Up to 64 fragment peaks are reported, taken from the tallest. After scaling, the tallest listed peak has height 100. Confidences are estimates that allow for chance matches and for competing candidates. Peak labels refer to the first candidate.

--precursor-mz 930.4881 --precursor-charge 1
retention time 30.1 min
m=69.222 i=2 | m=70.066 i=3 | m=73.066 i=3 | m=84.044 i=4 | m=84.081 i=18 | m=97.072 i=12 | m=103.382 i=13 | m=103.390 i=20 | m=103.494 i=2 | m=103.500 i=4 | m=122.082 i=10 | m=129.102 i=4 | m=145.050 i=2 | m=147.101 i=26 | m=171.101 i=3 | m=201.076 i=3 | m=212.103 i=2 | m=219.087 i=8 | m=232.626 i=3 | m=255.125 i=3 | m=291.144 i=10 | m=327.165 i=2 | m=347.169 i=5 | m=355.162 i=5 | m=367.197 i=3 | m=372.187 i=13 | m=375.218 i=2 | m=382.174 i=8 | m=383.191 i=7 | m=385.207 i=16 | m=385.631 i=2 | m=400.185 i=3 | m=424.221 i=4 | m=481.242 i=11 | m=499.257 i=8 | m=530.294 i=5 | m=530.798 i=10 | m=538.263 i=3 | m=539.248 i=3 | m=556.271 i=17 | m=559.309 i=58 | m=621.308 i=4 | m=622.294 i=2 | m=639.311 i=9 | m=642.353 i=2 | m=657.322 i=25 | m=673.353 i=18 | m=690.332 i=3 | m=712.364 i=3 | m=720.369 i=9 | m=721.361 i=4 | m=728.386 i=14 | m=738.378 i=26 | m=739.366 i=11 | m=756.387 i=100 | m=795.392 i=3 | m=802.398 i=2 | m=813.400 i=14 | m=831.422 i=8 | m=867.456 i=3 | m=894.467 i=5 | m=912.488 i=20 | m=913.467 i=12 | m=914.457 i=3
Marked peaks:
- y4+, 375.22
- y6+ +PS, 559.31
- y7+ +N, 673.35
- y8+ +E, 802.40
- b3+ +KEN, 372.19
- b5+ +PS, 556.27
- b6+ +T, 657.32
- b7+ +V, 756.39
- b8+ +G, 813.40
- b5-H2O+, 538.26
- b5-NH3+, 539.25
- b6-H2O+, 639.31
- b7-H2O+, 738.38
- b7-NH3+, 739.37
- b8-H2O+, 795.39
- precursor-H2O+, 912.49
- precursor-NH3+, 913.47
- NP internal, 212.10
- PSTV internal, 385.21
- NPST internal, 400.19
- immonium P, 70.07
- immonium E-H2O, 84.04
- immonium K-NH3, 84.08
Leading candidate: KENPSTVGV
Match confidence: high, 99%
Next best: none close
Mods: none
Calculated mass: 929.4818 Da
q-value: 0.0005
From protein: Exonuclease 1 (EXO1, Q9UQ84)
Position in protein: 391-399
Protein's organism: Homo sapiens
Precursor neutral mass: 929.481 Da
Stretches of unproven order: P4-S5

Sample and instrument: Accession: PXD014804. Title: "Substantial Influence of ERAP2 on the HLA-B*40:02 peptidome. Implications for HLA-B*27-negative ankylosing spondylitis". Derived from Homo sapiens. Sample conditions: strain: HMy2.C1R transfected with HLA-B*40:02; material: B lymphoblastoid cells; extract: HLA class I-bound peptides (W6/32 immunoaffinity, acid elution). The samples were not digested with a protease. Tandem mass spectra were obtained on Q Exactive by means of HCD fragmentation.